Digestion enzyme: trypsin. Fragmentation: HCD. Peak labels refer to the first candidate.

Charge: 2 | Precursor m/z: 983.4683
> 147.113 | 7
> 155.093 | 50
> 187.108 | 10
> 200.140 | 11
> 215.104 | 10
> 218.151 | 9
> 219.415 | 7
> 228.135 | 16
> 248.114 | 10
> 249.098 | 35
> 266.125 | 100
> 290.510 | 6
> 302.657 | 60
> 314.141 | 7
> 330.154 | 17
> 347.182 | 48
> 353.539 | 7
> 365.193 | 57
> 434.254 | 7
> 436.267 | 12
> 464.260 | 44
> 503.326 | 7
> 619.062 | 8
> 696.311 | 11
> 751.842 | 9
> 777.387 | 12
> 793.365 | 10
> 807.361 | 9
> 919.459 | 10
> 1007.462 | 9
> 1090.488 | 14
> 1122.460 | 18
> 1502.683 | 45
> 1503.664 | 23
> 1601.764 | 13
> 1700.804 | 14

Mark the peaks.
147.113 = y1 +K, 218.151 = y2 +A, 696.311 = y6, 1090.488 = y9 +HQE, 1502.683 = y13, 751.842 = y13++, 1601.764 = y14 +V, 1700.804 = y15 +V, 266.125 = b2 +HQ, 365.193 = b3 +V, 464.260 = b4 +V, 777.387 = b7 +PSE, 793.365 = b14++, 200.140 = y2-H2O, 807.361 = y7-H2O, 248.114 = b2-H2O, 249.098 = b2-NH3, 347.182 = b3-H2O, 436.267 = a4, 228.135 = int QV

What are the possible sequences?
HQVVPSEVHQEAEDYAK (confidence 0.99)

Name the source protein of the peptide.
Proteasome subunit alpha type (EmuJ_000196100, A0A087W0U1), residues 224 to 240.